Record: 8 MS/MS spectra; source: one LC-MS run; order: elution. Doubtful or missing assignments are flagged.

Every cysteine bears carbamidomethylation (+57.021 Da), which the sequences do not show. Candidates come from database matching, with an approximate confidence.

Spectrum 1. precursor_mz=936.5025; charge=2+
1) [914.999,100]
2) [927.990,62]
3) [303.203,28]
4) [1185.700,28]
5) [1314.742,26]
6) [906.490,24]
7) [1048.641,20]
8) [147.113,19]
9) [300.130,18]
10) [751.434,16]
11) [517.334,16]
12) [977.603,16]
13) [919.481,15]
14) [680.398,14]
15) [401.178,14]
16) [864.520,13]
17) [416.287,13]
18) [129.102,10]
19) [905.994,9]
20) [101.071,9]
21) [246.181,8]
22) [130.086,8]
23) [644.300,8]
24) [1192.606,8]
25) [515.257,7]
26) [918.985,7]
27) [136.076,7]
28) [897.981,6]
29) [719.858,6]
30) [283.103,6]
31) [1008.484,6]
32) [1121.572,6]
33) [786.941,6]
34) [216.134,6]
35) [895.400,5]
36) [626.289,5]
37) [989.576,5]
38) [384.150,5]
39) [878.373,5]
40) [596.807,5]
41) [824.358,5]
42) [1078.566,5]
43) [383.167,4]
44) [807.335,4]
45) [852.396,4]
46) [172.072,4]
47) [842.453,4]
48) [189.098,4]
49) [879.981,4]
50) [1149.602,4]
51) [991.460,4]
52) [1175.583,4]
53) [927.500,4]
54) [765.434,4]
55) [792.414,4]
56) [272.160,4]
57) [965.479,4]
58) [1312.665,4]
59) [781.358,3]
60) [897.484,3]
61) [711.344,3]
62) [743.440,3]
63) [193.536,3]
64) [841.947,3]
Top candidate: NGQTR(cit)EHALLAYTLGVK
Assignment confidence: secure
Mass error: +0.2 ppm
Intensity explained: 64%
Order not fixed by the main ion series: N1-G2
Peak assignments:
147.113	y1
246.181	y2
303.203	y3
416.287	y4
517.334	y5
680.398	y6
751.434	y7
864.520	y8
977.603	y9
1048.641	y10
1185.700	y11
1314.742	y12
786.941	y14(2+)
172.072	b2
300.130	b3
401.178	b4
824.358	b7
895.400	b8
1008.484	b9
1121.572	b10
1192.606	b11
596.807	b11(2+)
129.102	y1-H2O
130.086	y1-NH3
842.453	y15-NH3(2+)
283.103	b3-NH3
383.167	b4-H2O
384.150	b4-NH3
807.335	b7-NH3
878.373	b8-NH3
991.460	b9-NH3
1175.583	b11-NH3
719.858	b13-H2O(2+)
927.500	precursor-H2O(2+)
927.990	precursor-NH3(2+)
272.160	internal-TLG
101.071	imm. Q
136.076	imm. Y

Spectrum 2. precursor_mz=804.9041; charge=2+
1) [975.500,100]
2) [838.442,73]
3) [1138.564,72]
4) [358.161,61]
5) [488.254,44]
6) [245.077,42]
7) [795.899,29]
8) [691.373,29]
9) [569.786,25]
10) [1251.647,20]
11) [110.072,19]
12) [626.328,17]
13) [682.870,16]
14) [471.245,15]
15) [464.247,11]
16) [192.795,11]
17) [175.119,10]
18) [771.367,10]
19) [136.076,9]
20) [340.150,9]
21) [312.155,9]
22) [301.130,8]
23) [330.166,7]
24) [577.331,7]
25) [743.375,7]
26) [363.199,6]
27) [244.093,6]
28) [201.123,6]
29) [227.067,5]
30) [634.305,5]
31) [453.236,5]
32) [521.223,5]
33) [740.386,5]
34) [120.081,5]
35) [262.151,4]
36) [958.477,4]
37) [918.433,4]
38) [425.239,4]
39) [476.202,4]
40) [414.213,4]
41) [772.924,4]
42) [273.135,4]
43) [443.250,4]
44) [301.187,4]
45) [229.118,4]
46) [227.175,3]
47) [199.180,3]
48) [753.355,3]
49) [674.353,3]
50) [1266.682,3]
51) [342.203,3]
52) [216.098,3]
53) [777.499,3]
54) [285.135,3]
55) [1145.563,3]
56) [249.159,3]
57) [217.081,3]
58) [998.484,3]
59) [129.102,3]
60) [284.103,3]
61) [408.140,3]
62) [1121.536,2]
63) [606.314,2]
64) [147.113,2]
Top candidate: EDILYHFNLTTSR
Assignment confidence: secure
Mass error: -0.4 ppm
Intensity explained: 91%
Taxon: Homo sapiens
Order not fixed by the main ion series: none
Peak assignments:
175.119	y1
262.151	y2
363.199	y3
464.247	y4
577.331	y5
691.373	y6
838.442	y7
975.500	y8
488.254	y8(2+)
1138.564	y9
569.786	y9(2+)
1251.647	y10
626.328	y10(2+)
682.870	y11(2+)
740.386	y12(2+)
245.077	b2
358.161	b3
471.245	b4
634.305	b5
771.367	b6
918.433	b7
1145.563	b9
674.353	y6-NH3
958.477	y8-NH3
1121.536	y9-NH3
227.067	b2-H2O
340.150	b3-H2O
453.236	b4-H2O
753.355	b6-H2O
217.081	a2
330.166	a3
443.250	a4
606.314	a5
743.375	a6
795.899	precursor-H2O(2+)
199.180	internal-IL-CO
201.123	internal-DI-CO
227.175	internal-IL
229.118	internal-DI
273.135	internal-YH-CO
285.135	internal-HF
301.130	internal-YH
342.203	internal-DIL
414.213	internal-LYH
110.072	imm. H
120.081	imm. F
136.076	imm. Y

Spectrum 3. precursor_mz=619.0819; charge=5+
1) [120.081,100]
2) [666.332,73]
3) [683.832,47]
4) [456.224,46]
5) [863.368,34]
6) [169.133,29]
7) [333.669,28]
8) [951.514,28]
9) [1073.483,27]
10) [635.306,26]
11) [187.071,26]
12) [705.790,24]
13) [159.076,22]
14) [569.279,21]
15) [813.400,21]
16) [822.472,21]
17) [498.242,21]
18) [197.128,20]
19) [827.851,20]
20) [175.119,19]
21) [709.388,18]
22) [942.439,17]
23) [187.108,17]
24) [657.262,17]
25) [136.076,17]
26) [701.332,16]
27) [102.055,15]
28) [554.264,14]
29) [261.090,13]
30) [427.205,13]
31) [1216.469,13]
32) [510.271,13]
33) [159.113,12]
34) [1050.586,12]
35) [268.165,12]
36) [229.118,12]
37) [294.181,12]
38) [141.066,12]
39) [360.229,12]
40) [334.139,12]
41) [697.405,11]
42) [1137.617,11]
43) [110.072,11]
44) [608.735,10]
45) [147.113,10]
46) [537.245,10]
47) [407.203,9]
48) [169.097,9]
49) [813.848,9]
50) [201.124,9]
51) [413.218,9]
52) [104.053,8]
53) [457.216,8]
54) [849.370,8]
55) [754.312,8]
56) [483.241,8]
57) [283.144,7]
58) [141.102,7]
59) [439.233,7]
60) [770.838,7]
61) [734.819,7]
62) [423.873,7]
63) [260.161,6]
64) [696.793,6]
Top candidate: GEFYSEN(deam)HHNPPPFAPPVMEFPAAHDR
Assignment confidence: uncertain
Other candidates: GEFYSENHHN(deam)PPPFAPPVMEFPAAHDR (uncertain)
Taxon: Homo sapiens
Peak assignments, taking the likeliest candidate:
175.119	y1
427.205	y3
498.242	y4
569.279	y5
666.332	y6
333.669	y6(2+)
813.400	y7
407.203	y7(2+)
942.439	y8
1073.483	y9
537.245	y9(2+)
635.306	y11(2+)
423.873	y11(3+)
683.832	y12(2+)
456.224	y12(3+)
187.071	b2
334.139	b3
1216.469	b10
608.735	b10(2+)
657.262	b11(2+)
705.790	b12(2+)
754.312	b13(2+)
827.851	b14(2+)
863.368	b15(2+)
159.076	a2
141.102	internal-AP-CO
169.097	internal-AP
169.133	internal-PV-CO
197.128	internal-PV
261.090	internal-ME
294.181	internal-PPV
413.218	internal-PPFA
439.233	internal-PPPF
510.271	internal-PPPFA
554.264	internal-PPVME
701.332	internal-PPVMEF
102.055	imm. E
104.053	imm. M
110.072	imm. H
120.081	imm. F
136.076	imm. Y

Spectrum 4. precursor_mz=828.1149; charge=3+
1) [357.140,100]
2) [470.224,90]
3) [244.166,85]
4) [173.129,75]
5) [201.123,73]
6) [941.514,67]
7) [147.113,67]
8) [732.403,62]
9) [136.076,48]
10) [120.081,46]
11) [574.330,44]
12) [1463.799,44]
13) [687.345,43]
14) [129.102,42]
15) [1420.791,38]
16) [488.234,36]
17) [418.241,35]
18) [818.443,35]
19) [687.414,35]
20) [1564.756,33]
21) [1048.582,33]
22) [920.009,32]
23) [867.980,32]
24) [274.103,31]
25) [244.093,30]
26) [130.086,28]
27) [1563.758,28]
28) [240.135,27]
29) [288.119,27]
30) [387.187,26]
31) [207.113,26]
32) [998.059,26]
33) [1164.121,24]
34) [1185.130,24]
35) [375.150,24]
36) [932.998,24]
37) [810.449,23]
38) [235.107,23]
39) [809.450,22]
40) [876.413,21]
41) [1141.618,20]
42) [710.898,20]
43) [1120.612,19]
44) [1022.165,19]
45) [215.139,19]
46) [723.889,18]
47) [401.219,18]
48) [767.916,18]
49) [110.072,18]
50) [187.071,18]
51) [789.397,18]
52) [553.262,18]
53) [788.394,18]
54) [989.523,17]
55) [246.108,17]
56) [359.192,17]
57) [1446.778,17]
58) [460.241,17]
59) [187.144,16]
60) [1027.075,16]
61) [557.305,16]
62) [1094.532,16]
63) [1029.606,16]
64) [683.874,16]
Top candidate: ISGETIFVTAPHEATAGIIGVN(deam)RK
Assignment confidence: secure
Mass error: +0.1 ppm
Intensity explained: 63%
Taxon: Homo sapiens
Order not fixed by the main ion series: G3-E4, H12-A14, T15-I18, G20-V21, N22-R23
Peak assignments:
147.113	y1
418.241	y3
574.330	y5
687.414	y6
1029.606	y10
683.874	y13(2+)
1463.799	y14
732.403	y14(2+)
767.916	y15(2+)
818.443	y16(2+)
867.980	y17(2+)
941.514	y18(2+)
998.059	y19(2+)
1048.582	y20(2+)
1141.618	y22(2+)
1185.130	y23(2+)
201.123	b2
387.187	b4
488.234	b5
129.102	y1-H2O
130.086	y1-NH3
401.219	y3-NH3
557.305	y5-NH3
1446.778	y14-NH3
723.889	y14-NH3(2+)
932.998	y18-NH3(2+)
240.135	b3-H2O
470.224	b5-H2O
173.129	a2
359.192	a4
460.241	a5
187.071	internal-GE
187.144	internal-TI-CO
215.139	internal-TI
274.103	internal-SGE
288.119	internal-GET
375.150	internal-SGET
110.072	imm. H
120.081	imm. F

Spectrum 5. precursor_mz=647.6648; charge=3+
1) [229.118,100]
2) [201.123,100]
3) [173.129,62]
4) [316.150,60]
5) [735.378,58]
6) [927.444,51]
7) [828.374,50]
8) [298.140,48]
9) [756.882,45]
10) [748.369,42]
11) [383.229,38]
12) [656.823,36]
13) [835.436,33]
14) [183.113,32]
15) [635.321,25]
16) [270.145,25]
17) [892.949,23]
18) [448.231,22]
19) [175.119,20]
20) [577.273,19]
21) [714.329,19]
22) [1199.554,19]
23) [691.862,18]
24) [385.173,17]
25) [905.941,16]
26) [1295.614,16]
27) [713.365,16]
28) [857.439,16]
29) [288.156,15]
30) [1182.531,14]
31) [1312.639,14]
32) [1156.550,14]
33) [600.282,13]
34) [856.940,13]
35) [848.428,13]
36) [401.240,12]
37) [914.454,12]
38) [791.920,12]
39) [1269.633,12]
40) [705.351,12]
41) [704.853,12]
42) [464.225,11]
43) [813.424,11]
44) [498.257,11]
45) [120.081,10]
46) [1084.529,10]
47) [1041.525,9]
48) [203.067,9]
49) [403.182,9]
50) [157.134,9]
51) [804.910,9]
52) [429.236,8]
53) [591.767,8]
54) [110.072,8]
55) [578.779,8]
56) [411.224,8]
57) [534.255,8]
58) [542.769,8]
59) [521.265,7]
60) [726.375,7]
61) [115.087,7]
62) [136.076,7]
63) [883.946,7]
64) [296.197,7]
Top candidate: LDSLSILDR(cit)VNHESWR
Assignment confidence: probable
Other candidates: LDSLSILDRVN(deam)HESWR (outside chance)
Mass error: -1.3 ppm
Intensity explained: 68%
Taxon: Homo sapiens
Order not fixed by the main ion series: S14-W15
Peak assignments, taking the likeliest candidate:
175.119	y1
448.231	y3
577.273	y4
714.329	y5
828.374	y6
927.444	y7
464.225	y7(2+)
1084.529	y8
542.769	y8(2+)
1199.554	y9
600.282	y9(2+)
1312.639	y10
656.823	y10(2+)
713.365	y11(2+)
756.882	y12(2+)
813.424	y13(2+)
856.940	y14(2+)
914.454	y15(2+)
229.118	b2
316.150	b3
429.236	b4
883.946	b15(2+)
534.255	y8-NH3(2+)
1182.531	y9-NH3
591.767	y9-NH3(2+)
1295.614	y10-NH3
704.853	y11-NH3(2+)
748.369	y12-NH3(2+)
804.910	y13-NH3(2+)
848.428	y14-NH3(2+)
905.941	y15-NH3(2+)
298.140	b3-H2O
411.224	b4-H2O
498.257	b5-H2O
201.123	a2
288.156	a3
401.240	a4
203.067	internal-DS
403.182	internal-DSLS
110.072	imm. H
705.351	y11-NH3(2+) isotope
857.439	y14(2+) isotope

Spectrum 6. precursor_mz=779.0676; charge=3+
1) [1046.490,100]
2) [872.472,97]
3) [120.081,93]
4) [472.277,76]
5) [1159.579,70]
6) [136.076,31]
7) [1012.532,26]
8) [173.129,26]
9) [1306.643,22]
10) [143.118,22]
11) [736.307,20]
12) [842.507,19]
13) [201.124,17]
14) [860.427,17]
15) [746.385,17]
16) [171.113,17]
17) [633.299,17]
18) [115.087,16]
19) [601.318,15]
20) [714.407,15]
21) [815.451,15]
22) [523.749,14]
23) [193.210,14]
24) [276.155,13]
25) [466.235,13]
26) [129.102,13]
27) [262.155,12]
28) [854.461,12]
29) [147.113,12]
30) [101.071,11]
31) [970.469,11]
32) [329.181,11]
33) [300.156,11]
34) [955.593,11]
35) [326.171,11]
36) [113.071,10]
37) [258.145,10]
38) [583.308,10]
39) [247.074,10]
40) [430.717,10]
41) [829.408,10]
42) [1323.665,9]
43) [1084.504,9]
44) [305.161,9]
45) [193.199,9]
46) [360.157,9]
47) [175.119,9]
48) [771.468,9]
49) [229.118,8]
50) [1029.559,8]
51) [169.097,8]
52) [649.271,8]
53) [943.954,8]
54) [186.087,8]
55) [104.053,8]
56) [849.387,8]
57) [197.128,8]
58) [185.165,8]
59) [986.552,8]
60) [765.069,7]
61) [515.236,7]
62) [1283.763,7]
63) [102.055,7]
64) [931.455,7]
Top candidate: ARFEELNADLFR(cit)GTLEPVEK
Assignment confidence: secure
Mass error: -2.0 ppm
Intensity explained: 68%
Taxon: Homo sapiens
Order not fixed by the main ion series: A1-E5, P17-V18
Peak assignments:
147.113	y1
276.155	y2
472.277	y4
601.318	y5
714.407	y6
815.451	y7
872.472	y8
1029.559	y9
633.299	b5
746.385	b6
860.427	b7
430.717	b7(2+)
931.455	b8
466.235	b8(2+)
1046.490	b9
523.749	b9(2+)
1159.579	b10
1306.643	b11
129.102	y1-H2O
258.145	y2-H2O
583.308	y5-H2O
854.461	y8-H2O
1012.532	y9-NH3
515.236	b9-NH3(2+)
186.087	internal-NA
197.128	internal-PV
201.124	internal-DL-CO
229.118	internal-DL
300.156	internal-ADL
305.161	internal-FR(cit)
326.171	internal-EPV
102.055	imm. E
120.081	imm. F

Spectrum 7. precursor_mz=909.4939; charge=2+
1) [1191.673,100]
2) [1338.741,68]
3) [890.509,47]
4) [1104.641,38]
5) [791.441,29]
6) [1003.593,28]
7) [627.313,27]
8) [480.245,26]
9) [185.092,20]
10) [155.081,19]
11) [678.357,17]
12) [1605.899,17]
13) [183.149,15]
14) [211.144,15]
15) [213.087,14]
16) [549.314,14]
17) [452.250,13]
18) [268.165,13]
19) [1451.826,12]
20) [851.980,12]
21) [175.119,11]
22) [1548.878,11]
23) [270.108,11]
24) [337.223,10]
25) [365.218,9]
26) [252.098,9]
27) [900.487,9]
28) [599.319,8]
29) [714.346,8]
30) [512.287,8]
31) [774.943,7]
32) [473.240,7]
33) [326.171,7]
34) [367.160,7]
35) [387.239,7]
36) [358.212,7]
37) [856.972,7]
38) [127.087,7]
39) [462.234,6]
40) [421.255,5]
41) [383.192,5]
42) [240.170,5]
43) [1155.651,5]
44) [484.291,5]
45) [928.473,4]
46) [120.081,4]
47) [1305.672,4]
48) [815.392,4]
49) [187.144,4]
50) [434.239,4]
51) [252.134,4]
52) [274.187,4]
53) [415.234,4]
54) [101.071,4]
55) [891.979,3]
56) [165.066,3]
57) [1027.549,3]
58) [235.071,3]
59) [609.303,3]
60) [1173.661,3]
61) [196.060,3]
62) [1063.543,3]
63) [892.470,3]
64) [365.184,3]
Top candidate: DPGPLFSTIVLEQFVR
Assignment confidence: secure
Mass error: +0.5 ppm
Intensity explained: 89%
Taxon: Homo sapiens
Order not fixed by the main ion series: none
Peak assignments:
175.119	y1
274.187	y2
421.255	y3
549.314	y4
678.357	y5
791.441	y6
890.509	y7
1003.593	y8
1104.641	y9
1191.673	y10
1338.741	y11
1451.826	y12
1548.878	y13
774.943	y13(2+)
1605.899	y14
851.980	y15(2+)
213.087	b2
270.108	b3
367.160	b4
480.245	b5
627.313	b6
714.346	b7
815.392	b8
928.473	b9
1027.549	b10
1173.661	y10-H2O
252.098	b3-H2O
462.234	b5-H2O
609.303	b6-H2O
185.092	a2
452.250	a5
599.319	a6
900.487	precursor-H2O(2+)
127.087	internal-PG-CO
155.081	internal-PG
183.149	internal-PL-CO
211.144	internal-PL
252.134	internal-PGP
268.165	internal-GPL
358.212	internal-PLF
365.218	internal-PGPL
415.234	internal-GPLF
512.287	internal-PGPLF
101.071	imm. Q
120.081	imm. F

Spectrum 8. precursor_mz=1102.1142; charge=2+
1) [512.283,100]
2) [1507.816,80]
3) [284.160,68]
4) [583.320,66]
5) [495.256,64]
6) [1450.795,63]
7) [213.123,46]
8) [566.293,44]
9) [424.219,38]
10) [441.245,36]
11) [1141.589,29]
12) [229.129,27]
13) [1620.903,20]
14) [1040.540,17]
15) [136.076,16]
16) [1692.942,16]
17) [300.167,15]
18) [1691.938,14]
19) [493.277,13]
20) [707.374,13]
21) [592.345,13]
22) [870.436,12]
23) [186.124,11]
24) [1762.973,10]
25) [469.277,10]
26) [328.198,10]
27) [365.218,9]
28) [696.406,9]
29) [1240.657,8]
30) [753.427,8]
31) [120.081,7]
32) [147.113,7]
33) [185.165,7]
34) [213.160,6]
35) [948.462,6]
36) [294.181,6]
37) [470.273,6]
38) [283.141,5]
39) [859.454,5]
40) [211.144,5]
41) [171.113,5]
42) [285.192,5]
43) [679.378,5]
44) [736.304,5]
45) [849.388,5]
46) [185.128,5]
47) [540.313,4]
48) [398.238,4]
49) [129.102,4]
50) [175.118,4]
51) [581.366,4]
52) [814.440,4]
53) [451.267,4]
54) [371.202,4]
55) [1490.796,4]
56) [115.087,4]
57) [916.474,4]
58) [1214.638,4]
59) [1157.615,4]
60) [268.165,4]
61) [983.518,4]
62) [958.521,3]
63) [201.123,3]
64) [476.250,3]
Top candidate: (carb)-AVARAALGPLVTGLYDVQAFK
Assignment confidence: secure
Mass error: -1.0 ppm
Intensity explained: 40%
Taxon: Homo sapiens
Order not fixed by the main ion series: A1-R4, P9-L10
Peak assignments:
147.113	y1
294.181	y2
365.218	y3
493.277	y4
592.345	y5
707.374	y6
870.436	y7
983.518	y8
1040.540	y9
1141.589	y10
1240.657	y11
1450.795	y13
1507.816	y14
1620.903	y15
1691.938	y16
1762.973	y17
129.102	y1-H2O
476.250	y4-NH3
1490.796	y14-NH3
1692.942	b17-H2O
186.124	a2
171.113	internal-VA
185.128	internal-AL
185.165	internal-LV-CO
201.123	internal-VT
211.144	internal-PL
213.160	internal-LV
268.165	internal-LGP
581.366	internal-PLVTGL
120.081	imm. F
136.076	imm. Y

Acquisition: The sample analysed here came from Homo sapiens. Enzyme: trypsin. The technique used to fragment the peptides was HCD.